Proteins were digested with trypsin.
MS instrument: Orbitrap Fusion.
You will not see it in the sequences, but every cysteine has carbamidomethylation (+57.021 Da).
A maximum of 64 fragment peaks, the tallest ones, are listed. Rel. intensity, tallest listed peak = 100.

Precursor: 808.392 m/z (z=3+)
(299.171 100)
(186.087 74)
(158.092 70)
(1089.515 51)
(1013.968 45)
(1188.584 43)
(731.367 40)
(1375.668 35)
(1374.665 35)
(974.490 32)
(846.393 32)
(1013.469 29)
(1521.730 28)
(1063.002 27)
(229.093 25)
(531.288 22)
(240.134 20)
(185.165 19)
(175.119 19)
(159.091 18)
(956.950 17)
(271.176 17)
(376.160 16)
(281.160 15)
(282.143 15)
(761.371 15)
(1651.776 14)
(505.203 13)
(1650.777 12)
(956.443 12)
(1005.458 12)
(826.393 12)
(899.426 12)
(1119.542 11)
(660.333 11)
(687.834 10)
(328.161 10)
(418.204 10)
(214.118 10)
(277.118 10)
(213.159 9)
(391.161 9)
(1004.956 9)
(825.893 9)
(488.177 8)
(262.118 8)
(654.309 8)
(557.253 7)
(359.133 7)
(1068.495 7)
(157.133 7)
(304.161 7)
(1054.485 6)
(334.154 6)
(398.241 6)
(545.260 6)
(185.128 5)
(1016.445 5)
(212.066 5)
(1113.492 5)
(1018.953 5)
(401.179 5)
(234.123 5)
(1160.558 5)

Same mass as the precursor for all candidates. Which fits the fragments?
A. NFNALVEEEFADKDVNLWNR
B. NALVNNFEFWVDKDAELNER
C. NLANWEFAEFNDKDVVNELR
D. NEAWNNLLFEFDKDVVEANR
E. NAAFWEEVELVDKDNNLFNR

Pick B, NALVNNFEFWVDKDAELNER.

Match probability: 99%
Peak labels:
157.133	int AL-28
158.092	a(2)
159.091	W immonium
175.119	y(1)
185.128	int AL
185.165	int LV-28
186.087	b(2)
213.159	int LV
214.118	int VN
229.093	int NN
234.123	int NF-28
262.118	int NF
271.176	a(3)
277.118	int FE
281.160	b(3)-18
282.143	b(3)-17
299.171	b(3)
304.161	y(2)
328.161	int VNN
334.154	int FW
376.160	int NNF
391.161	int NFE
398.241	b(4)
401.179	y(3)-17
418.204	y(3)
505.203	int NNFE
531.288	y(4)
545.260	y(9)^2+
660.333	y(5)
687.834	y(11)^2+
731.367	y(6)
761.371	y(12)^2+
825.893	y(13)^2+
826.393	y(13)^2+ isotope
846.393	y(7)
899.426	y(14)^2+
956.443	y(15)^2+
956.950	y(15)^2+ isotope
974.490	y(8)
1004.956	y(16)-17^2+
1005.458	y(16)-17^2+ isotope
1013.469	y(16)^2+
1013.968	y(16)^2+ isotope
1054.485	y(17)-17^2+
1063.002	y(17)^2+
1089.515	y(9)
1119.542	y(18)^2+
1188.584	y(10)
1374.665	y(11)
1375.668	y(11) isotope
1521.730	y(12)
1650.777	y(13)
1651.776	y(13) isotope